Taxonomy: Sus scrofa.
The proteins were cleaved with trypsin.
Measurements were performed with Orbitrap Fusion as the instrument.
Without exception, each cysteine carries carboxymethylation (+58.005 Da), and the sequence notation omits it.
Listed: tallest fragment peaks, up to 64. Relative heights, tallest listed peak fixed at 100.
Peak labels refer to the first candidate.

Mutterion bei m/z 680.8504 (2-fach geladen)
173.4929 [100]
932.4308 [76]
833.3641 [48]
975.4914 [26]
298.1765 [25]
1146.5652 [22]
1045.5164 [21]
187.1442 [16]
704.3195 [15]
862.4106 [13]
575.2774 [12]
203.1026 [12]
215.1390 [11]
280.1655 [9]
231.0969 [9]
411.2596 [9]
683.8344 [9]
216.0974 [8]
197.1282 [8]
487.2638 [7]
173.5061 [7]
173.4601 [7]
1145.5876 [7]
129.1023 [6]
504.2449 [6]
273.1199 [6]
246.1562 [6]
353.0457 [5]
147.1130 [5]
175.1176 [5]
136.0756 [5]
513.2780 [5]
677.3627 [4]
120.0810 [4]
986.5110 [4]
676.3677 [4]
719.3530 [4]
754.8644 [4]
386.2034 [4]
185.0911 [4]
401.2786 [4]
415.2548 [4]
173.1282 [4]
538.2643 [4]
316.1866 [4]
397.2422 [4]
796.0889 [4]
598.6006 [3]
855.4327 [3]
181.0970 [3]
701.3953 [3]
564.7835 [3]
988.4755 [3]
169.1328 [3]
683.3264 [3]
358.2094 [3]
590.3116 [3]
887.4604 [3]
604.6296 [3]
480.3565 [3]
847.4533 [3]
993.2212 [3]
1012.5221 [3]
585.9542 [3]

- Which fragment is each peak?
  {"y1+": 175.1176, "y2+": 246.1562, "y4+": 504.2449, "y5+": 575.2774, "y6+": 704.3195, "y7+": 833.3641, "y8+": 932.4308, "y9+": 1045.5164, "y10+": 1146.5652, "b2+": 215.1390, "b3+": 316.1866, "b9+": 986.5110, "y10-H2O++": 564.7835, "b2-H2O+": 197.1282, "b3-H2O+": 298.1765, "b4-H2O+": 411.2596, "a2+": 187.1442, "TT-H2O internal": 185.0911, "TT internal": 203.1026, "TTIV internal": 415.2548}

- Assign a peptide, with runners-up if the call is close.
  LTTIVEEAEEAR 99%
Probably mixed in: NTGIICTIGPASR, charge 2, m/z 680.85; its peaks: b2+ 216.0974, b3+ 273.1199, b4+ 386.2034, y5+ 487.2638, y7+ 701.3953, y8+ 862.4106, y9+ 975.4914